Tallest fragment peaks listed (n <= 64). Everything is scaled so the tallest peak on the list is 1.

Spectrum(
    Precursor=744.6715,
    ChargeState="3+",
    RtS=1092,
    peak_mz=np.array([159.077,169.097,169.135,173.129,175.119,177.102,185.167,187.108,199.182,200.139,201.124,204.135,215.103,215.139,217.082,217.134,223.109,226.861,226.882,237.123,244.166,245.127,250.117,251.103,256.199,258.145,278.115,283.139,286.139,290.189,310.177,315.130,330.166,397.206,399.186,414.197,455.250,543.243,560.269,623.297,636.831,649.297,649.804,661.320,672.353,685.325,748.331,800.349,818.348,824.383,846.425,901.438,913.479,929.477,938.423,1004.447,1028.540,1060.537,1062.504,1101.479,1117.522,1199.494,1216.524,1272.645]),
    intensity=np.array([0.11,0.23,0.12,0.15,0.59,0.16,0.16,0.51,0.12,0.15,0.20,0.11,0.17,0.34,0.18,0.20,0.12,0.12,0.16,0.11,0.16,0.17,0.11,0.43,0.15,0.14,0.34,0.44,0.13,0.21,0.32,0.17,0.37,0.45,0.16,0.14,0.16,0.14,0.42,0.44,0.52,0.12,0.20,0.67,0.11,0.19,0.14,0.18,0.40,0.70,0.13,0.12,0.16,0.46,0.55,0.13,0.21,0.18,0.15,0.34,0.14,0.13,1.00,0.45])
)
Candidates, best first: {"SGSTVEAADVVDYNYTYSYK": "high, 85%", "none of these": "very low, 15%"}
Chemical formula: C99H142N22O37; Share of listed intensity explained: 39%; Measured neutral mass: 2230.993 Da; Residues the ladder does not order: S1-D9, Y19-K20
Ions assigned: [(286.139, "internal ADV"), (310.177, "y2"), (315.130, "b4-H2O"), (330.166, "internal TVE"), (397.206, "y3"), (414.197, "b5-H2O"), (543.243, "b6-H2O"), (560.269, "y4"), (649.297, "y10-H2O++"), (661.320, "y5"), (685.325, "b8-H2O"), (800.349, "b9-H2O"), (818.348, "b9"), (824.383, "y6"), (938.423, "y7"), (1101.479, "y8"), (1199.494, "y9-NH3"), (1216.524, "y9")]

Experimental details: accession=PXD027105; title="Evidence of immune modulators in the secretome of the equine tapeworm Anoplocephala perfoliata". Sample conditions: organism: Anoplocephala perfoliata; material: excretory-secretory products (culture supernatant of adult worms); medium: supplemented DMEM; time: 5 h in vitro maintenance. Peptides were generated by digestion with trypsin. The peptides were measured on Q Exactive HF.